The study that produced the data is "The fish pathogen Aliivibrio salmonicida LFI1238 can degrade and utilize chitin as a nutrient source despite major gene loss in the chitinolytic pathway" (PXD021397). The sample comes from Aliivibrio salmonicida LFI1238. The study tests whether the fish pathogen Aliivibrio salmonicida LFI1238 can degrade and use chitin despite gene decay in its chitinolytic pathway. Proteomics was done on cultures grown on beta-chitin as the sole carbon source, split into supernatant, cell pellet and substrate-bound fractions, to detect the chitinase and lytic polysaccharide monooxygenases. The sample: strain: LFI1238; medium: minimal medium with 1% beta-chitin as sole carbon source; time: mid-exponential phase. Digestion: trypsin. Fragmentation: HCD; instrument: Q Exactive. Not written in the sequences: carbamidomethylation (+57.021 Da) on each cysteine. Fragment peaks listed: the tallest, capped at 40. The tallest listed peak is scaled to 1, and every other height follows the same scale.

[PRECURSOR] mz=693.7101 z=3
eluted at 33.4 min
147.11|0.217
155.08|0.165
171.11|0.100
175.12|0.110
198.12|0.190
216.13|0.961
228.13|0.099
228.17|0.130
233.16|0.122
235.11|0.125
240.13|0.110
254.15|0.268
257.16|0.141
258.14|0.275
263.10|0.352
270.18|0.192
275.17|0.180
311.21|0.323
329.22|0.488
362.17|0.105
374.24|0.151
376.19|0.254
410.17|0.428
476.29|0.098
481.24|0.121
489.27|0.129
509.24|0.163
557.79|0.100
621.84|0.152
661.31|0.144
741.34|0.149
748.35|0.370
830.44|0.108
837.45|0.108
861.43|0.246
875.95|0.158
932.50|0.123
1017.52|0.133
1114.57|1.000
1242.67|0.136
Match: SKIFDFVKPGVISGDDVQK (prob. 99%)
Calculated monoisotopic mass: 2078.1048 Da
Bond coverage: 13 of 18
Protein's organism: Aliivibrio salmonicida
Measured neutral mass: 2078.108 Da
What each peak is:
m/z 1114.57: y11
m/z 216.13: b2
m/z 329.22: b3
m/z 410.17: int(FDF)
m/z 748.35: y7
m/z 263.10: int(FD)
m/z 311.21: b3-H2O
m/z 258.14: y2-NH3
m/z 254.15: int(PGV)
m/z 376.19: int(IFD)
m/z 861.43: y8
m/z 147.11: y1
m/z 270.18: int(GVI)
m/z 198.12: b2-H2O
m/z 275.17: y2
m/z 155.08: int(PG)
m/z 509.24: int(FDFV)
m/z 875.95: y16^2+
m/z 621.84: y12^2+
m/z 374.24: y3
m/z 661.31: y6
m/z 257.16: y2-H2O
m/z 1242.67: y12
m/z 1017.52: y10
m/z 228.17: int(VK)
m/z 489.27: y4
m/z 235.11: int(FD-CO)
m/z 932.50: y17^2+
m/z 837.45: b7
m/z 362.17: int(DFV)
m/z 557.79: y11^2+
m/z 228.13: int(VQ)
m/z 476.29: b4